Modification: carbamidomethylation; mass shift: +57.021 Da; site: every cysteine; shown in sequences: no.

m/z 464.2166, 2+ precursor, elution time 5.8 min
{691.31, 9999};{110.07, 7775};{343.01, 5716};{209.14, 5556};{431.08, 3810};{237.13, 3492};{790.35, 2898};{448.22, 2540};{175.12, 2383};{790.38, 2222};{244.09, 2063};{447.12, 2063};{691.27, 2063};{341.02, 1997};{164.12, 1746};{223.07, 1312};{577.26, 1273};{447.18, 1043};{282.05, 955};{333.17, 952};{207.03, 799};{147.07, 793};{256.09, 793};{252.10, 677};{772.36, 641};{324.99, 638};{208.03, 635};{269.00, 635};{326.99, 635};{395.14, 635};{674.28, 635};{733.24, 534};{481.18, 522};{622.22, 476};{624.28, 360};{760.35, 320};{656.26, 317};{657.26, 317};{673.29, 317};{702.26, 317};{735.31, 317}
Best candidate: HVNEGSER
Match confidence: 99%
Formula: C36H58N14O15
Calculated mass: 926.4206 Da
Precursor mass error: -2.1 ppm
Backbone bonds with an ion: 6 of 7
Observed mass: 926.419 Da
Labelled peaks:
{691.31, 9999} y6;{110.07, 7775} H immonium;{343.01, 5716} ?;{209.14, 5556} a2;{431.08, 3810} ?;{237.13, 3492} b2;{790.35, 2898} ?;{448.22, 2540} y4;{175.12, 2383} y1;{790.38, 2222} y7;{244.09, 2063} int(NE);{447.12, 2063} ?;{691.27, 2063} ?;{341.02, 1997} ?;{164.12, 1746} ?;{223.07, 1312} ?;{577.26, 1273} y5;{447.18, 1043} ?;{282.05, 955} ?;{333.17, 952} b3-18;{207.03, 799} ?;{147.07, 793} ?;{256.09, 793} ?;{252.10, 677} ?;{772.36, 641} y7-18;{324.99, 638} ?;{208.03, 635} ?;{269.00, 635} ?;{326.99, 635} ?;{395.14, 635} ?;{674.28, 635} y6-17;{733.24, 534} ?;{481.18, 522} ?;{622.22, 476} ?;{624.28, 360} b6;{760.35, 320} ?;{656.26, 317} ?;{657.26, 317} ?;{673.29, 317} y6-18;{702.26, 317} ?;{735.31, 317} b7-18

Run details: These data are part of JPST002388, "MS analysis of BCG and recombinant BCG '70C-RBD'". Conditions of this sample: organism: Mycobacterium bovis BCG; medium: Sauton medium; extract: SDS-PAGE gel band, in-gel trypsin digest. Peptides were produced with trypsin as the protease. Instrument = TripleTOF 5600.